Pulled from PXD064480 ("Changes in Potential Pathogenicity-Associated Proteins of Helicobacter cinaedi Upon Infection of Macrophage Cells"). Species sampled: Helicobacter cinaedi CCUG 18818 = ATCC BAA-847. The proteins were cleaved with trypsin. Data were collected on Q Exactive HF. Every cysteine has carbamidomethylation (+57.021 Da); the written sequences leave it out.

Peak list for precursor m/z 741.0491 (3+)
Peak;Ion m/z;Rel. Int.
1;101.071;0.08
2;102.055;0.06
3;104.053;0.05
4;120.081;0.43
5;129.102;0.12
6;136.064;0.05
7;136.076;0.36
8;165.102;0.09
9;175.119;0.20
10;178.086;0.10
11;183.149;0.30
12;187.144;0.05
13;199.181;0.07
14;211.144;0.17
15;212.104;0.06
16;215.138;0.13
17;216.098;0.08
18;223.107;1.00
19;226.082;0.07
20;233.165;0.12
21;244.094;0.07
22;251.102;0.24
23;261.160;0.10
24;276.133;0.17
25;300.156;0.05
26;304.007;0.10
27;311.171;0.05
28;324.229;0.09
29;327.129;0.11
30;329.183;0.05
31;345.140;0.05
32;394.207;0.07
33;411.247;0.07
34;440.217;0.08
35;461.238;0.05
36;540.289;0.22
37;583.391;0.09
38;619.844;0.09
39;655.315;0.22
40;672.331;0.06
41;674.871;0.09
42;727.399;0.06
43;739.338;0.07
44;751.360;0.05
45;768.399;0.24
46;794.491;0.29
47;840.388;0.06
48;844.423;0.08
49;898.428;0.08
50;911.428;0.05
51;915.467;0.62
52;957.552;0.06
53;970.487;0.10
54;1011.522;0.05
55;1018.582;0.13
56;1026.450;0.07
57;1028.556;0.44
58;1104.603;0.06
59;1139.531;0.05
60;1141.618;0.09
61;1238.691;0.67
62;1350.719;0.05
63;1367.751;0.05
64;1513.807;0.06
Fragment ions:
ion	m/z
y1 +R	175.119
y3 +VH	411.247
y4 +E	540.289
y5 +D	655.315
y6 +I	768.399
y7 +F	915.467
y8 +I	1028.556
y9 +I	1141.618
y10 +P	1238.691
y10++	619.844
y12 +FQ	1513.807
b2 +SY	251.102
y7-NH3	898.428
y8-NH3	1011.522
y11-H2O++	674.871
a2	223.107
int PI-CO	183.149
int TL-CO	187.144
int PI	211.144
int TL	215.138
int NT	216.098
int EN-H2O	226.082
int LF-CO	233.165
int EN	244.094
int LF	261.160
int FQ	276.133
int NTL-H2O	311.171
int PII	324.229
int ENT-H2O	327.129
int NTL	329.183
int ENT	345.140
imm. Q	101.071
imm. E	102.055
imm. F	120.081
imm. Y	136.076
First choice: SYENTLFQPIIFIDEVHR 0.99
Theoretical neutral mass: 2220.1215 Da; Error: +1.8 ppm; Intensity explained: 75%; Bonds covered: 11 of 17; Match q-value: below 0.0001